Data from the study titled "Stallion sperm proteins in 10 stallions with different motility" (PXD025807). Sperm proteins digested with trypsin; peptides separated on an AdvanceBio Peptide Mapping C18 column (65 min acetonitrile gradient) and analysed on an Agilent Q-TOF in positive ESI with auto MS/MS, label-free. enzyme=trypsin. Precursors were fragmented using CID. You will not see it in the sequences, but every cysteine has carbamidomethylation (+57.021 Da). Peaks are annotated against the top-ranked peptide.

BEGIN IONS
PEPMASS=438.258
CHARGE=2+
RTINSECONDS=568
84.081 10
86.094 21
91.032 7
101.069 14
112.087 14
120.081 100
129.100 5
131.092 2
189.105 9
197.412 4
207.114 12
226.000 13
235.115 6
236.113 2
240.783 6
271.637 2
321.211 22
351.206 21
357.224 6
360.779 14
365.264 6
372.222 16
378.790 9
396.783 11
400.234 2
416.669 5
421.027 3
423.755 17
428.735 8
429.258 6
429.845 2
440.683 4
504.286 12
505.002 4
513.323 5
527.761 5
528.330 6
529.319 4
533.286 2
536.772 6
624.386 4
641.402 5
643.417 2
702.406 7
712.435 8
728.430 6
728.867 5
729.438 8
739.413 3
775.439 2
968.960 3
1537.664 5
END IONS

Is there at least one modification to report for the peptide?
Nope.

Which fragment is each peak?
372.222: y3; 528.330: y4; 641.402: y5; 321.211: y5²⁺; 728.430: y6; 504.286: b4; 129.100: y1-H2O; 624.386: y5-NH3; 207.114: a2; 429.258: precursor-H2O²⁺; 357.224: internal SIR; 84.081: imm(K-NH3); 86.094: imm(L/I); 101.069: imm(Q); 112.087: imm(R-NH3); 120.081: imm(F)

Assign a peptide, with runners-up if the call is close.
FSIRPQK 0.95

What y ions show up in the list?
y3, y4, y5 and y6.